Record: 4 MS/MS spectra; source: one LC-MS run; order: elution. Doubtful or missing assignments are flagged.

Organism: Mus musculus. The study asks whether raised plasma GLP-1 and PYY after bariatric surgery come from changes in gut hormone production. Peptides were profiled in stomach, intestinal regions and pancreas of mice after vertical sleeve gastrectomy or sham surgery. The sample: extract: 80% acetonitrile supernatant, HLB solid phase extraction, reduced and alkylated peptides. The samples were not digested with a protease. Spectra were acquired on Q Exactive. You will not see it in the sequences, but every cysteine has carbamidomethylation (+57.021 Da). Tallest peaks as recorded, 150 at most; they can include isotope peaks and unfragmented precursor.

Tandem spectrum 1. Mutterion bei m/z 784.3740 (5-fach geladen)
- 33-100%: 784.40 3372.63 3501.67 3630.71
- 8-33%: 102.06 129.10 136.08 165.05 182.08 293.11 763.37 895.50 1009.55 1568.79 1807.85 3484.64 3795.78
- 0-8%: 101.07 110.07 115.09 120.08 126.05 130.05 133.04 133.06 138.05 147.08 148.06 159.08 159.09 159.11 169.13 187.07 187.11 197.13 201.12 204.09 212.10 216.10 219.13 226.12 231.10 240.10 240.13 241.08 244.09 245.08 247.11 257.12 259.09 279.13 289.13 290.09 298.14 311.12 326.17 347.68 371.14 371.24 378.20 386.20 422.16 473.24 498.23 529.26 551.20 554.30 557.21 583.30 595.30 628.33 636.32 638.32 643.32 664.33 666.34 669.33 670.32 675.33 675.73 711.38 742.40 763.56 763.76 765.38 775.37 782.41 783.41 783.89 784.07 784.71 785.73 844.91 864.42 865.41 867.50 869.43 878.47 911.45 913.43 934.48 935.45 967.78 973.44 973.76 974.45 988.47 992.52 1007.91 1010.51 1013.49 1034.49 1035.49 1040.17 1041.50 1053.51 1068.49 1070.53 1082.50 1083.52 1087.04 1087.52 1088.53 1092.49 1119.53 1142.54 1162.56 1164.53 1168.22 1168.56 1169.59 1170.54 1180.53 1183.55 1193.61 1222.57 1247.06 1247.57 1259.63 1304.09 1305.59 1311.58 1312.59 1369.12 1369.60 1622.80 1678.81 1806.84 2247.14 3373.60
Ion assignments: no ion series assigned
First choice: no confident match
Precursor neutral mass: 3916.834 Da

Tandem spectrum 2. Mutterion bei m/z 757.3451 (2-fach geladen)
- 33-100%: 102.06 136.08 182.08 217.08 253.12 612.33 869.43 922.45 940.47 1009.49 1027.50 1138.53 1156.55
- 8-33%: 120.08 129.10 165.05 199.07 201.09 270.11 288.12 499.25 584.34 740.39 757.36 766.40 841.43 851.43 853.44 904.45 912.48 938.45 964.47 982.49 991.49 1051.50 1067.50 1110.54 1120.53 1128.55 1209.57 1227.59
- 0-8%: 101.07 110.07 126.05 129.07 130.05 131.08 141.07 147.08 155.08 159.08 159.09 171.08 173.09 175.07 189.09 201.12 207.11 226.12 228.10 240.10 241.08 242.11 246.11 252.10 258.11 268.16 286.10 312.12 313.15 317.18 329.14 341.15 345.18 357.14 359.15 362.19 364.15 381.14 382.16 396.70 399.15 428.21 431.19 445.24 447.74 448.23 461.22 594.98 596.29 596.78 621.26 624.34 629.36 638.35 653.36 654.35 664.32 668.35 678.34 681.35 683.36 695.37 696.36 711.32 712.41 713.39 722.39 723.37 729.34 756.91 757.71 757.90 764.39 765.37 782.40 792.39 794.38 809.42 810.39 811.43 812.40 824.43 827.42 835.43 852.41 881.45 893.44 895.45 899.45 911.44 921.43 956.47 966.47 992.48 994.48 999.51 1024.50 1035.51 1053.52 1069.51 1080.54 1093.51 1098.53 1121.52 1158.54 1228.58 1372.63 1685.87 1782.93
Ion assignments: no ion series assigned
First choice: no reliable match
Precursor neutral mass: 1512.676 Da

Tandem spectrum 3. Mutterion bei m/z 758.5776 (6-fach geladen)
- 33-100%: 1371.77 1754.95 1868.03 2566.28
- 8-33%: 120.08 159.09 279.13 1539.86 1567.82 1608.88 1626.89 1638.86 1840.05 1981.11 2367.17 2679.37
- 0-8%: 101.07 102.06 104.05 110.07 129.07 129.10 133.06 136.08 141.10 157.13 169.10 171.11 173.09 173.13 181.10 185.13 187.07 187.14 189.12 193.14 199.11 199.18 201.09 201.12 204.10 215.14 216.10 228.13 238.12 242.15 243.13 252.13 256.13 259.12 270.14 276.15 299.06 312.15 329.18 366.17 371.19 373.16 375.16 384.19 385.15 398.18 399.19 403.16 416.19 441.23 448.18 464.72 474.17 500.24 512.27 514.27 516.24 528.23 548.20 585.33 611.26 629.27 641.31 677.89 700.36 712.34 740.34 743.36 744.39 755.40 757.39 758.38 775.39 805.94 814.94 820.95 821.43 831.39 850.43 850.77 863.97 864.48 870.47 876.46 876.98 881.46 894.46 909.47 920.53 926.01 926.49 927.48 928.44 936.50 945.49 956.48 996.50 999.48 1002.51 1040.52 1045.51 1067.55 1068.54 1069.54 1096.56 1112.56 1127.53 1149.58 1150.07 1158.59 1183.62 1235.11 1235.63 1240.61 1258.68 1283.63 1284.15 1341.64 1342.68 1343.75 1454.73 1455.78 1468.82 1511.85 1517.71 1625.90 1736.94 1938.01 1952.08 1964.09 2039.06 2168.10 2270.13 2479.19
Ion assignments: no ion series assigned
First choice: no peptide assigned
Precursor neutral mass: 4545.422 Da

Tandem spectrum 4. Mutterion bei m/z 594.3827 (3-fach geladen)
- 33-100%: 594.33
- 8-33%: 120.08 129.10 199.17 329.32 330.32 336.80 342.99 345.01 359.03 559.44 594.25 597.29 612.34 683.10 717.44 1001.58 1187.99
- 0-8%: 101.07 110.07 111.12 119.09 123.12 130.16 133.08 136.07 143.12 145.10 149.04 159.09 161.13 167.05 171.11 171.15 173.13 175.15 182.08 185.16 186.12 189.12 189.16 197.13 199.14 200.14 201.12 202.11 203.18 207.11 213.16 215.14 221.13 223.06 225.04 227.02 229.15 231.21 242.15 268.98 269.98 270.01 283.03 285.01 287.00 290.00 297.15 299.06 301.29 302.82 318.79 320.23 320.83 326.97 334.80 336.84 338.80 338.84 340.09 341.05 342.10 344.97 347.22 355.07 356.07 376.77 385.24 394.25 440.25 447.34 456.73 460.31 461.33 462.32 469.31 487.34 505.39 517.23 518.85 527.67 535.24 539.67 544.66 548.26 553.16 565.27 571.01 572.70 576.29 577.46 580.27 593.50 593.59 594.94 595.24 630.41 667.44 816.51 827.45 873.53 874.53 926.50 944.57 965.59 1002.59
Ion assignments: 717.44 y_7, 129.10 y_1-18, 1001.58 y_11, 873.53 y_9, 347.22 y_3, 630.41 y_6, 816.51 y_8, 965.59 b_10, 667.44 b_6, 944.57 y_10, 469.31 b_4, 460.31 y_4, 874.53 y_9 13C, 242.15 b_2, 1002.59 y_11 13C
First choice: (ac)-AKKVVVIGAGVSGLISLK
Probability correct: 90%
PTMs: acetylation on the N-terminus; Chemical formula: C82H149N21O22; Matched intensity: 13%; Source protein: Dimethylaniline monooxygenase [N-oxide-forming] 2 (Fmo2, Q8K2I3); Precursor neutral mass: 1780.126 Da